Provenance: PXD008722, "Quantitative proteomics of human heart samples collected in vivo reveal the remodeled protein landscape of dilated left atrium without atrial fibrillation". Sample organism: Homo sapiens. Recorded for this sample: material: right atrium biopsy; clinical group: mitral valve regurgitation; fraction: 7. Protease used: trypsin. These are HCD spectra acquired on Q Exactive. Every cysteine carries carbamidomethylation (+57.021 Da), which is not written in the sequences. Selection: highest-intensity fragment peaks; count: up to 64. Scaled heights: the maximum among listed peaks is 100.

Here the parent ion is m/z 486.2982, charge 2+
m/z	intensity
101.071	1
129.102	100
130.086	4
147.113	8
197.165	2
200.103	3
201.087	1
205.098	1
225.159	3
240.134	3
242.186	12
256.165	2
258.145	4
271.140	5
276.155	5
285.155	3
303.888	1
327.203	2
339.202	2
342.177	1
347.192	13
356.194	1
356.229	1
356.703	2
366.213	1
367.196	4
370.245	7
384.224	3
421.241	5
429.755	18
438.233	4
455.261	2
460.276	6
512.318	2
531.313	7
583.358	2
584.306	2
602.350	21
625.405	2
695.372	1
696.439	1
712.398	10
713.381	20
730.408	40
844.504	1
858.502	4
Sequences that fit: {"LKQAAIAEK": "99%"}
PTMs: none
Elemental formula: C43H78N12O13
Monoisotopic mass: 970.5811 Da
Precursor error: +0.7 ppm
Intensity explained: 90%
Backbone bonds with an ion: 8 of 8
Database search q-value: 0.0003
From protein: Myomesin-1 (MYOM1, P52179)
Position in protein: 1561-1569
Species: Homo sapiens
Residues whose order the peaks leave open: none
Peak assignments:
129.102	y1-H2O
730.408	y7
602.350	y6
713.381	y7-NH3
429.755	y8++
347.192	y3
242.186	b2
712.398	y7-H2O
147.113	y1
370.245	b3
531.313	y5
460.276	y4
276.155	y2
271.140	int. QAA
421.241	y8-NH3++
258.145	y2-H2O
858.502	y8
130.086	y1-NH3
200.103	int. QA
384.224	int. QAAI
225.159	b2-NH3
512.318	b5
256.165	int. AAI
327.203	int. AAIA
356.703	y7-H2O++
625.405	b6
101.071	imm Q
201.087	int. AE
696.439	b7